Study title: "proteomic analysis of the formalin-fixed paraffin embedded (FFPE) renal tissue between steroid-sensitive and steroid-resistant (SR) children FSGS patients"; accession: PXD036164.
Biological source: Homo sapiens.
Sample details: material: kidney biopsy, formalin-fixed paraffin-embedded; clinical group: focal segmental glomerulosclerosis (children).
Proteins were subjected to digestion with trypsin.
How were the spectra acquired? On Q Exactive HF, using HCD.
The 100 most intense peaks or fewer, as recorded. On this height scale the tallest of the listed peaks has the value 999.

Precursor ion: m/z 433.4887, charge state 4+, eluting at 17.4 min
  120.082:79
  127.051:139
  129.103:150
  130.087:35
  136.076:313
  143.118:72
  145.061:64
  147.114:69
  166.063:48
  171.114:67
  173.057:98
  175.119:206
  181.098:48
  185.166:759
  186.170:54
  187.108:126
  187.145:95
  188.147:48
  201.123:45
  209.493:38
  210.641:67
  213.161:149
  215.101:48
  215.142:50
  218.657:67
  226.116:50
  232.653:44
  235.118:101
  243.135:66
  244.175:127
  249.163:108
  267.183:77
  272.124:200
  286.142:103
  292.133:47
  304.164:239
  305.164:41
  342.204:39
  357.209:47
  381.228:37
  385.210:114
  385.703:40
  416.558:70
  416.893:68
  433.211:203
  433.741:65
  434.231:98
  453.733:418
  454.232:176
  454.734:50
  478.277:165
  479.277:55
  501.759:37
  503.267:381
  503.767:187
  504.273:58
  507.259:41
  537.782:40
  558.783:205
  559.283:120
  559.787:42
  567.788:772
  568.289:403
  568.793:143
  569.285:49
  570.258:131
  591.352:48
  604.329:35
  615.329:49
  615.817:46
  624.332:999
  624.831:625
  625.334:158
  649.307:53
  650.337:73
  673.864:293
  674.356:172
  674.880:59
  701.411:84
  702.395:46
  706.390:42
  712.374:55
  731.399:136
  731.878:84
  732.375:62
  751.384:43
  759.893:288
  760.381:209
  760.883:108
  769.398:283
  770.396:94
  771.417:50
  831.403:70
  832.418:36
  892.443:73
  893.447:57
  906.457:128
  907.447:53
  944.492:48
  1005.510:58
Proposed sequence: VLGDVIEVHGK[+14.0157]HEER (confidence 90%)
Theoretical neutral mass: 1729.9111 Da
Intensity explained: 65%
Protein match: Alpha-crystallin B chain (CRYAB, P02511)
Location: 93-107
Observed mass: 1729.926 Da
Order taken from the database: V1-L2, G3-D4, K11-E13
Identified fragments: 624.332 [y10++]; 567.788 [y9++]; 185.166 [a2]; 624.831 [y10++ isotope]; 453.733 [y7++]; 568.289 [y9++ isotope]; 503.267 [y8++]; 673.864 [y11++]; 759.893 [y13++]; 769.398 [y6]; 304.164 [y2]; 175.119 [y1]; 558.783 [y9-H2O++]; 272.124 [internal-GDV]; 503.767 [y8++ isotope]; 454.232 [y7++ isotope]; 625.334 [y10++ 2nd isotope]; 213.161 [b2]; 568.793 [y9++ 2nd isotope]; 906.457 [y7]; 559.283 [y9-H2O++ isotope]; 385.210 [b4]; 286.142 [internal-LGD]; 173.057 [internal-GD]; 770.396 [y6 isotope]; 143.118 [internal-LG-CO]; 416.558 [y10+++]; 416.893 [y10+++ isotope]; 171.114 [internal-LG]; 243.135 [internal-IE]; 145.061 [internal-GD-CO]; 504.273 [y8++ 2nd isotope]; 712.374 [y5]; 186.170 [a2 isotope]; 454.734 [y7++ 2nd isotope]; 215.142 [internal-IE-CO]; 615.329 [y10-H2O++]; 615.817 [y10-NH3++]; 751.384 [y6-H2O]; 559.787 [y9-H2O++ 2nd isotope]; 305.164 [y2 isotope]; 342.204 [internal-VIE]